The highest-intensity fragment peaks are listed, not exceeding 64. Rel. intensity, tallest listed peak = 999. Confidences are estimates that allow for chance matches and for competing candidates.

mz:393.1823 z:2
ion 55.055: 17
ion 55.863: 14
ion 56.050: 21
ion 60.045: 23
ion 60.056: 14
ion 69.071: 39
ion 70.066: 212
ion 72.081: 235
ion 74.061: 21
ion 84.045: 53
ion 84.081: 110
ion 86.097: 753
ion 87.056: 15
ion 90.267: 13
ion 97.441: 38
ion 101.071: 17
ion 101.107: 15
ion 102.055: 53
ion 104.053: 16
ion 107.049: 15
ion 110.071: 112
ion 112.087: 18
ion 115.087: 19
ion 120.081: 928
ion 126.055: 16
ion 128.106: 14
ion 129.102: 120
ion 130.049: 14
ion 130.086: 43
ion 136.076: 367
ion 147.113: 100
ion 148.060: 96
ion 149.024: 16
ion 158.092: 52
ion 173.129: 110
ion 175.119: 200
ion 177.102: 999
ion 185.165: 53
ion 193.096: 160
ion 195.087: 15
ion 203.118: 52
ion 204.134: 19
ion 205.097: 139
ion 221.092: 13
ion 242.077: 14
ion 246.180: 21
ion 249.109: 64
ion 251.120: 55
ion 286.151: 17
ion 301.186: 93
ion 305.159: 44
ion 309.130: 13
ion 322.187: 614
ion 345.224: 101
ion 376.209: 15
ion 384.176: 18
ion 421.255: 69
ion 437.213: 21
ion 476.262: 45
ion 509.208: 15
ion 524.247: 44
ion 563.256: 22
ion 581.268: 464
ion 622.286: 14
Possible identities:
#1 GFGSDFR 99%
Mods: none
Formula: C35H48N10O11
Error: -0.5 ppm
Explained intensity: 50%
Cleavages seen: 5 of 6
Source protein: Beta-hexosaminidase subunit beta (Hexb, P20060)
Residues: 354-360
Neutral mass: 784.350 Da
Order taken from the database: G1-F2
Peak identities:
60.045 → immonium S
112.087 → immonium R-NH3
120.081 → immonium F
158.092 → y1-NH3
175.119 → y1
177.102 → a2
205.097 → b2
305.159 → y2-NH3
322.187 → y2
384.176 → parent-H2O²⁺
437.213 → y3
524.247 → y4
563.256 → y5-H2O
581.268 → y5

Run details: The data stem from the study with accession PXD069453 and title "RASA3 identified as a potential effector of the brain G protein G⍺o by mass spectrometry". Sample origin: Mus musculus. Experimental condition: material: whole brain lysate immunoprecipitate; treatment: control IgG IP; extract: gel plug in-gel tryptic digest. enzyme=trypsin. Instrument used: Q Exactive Plus.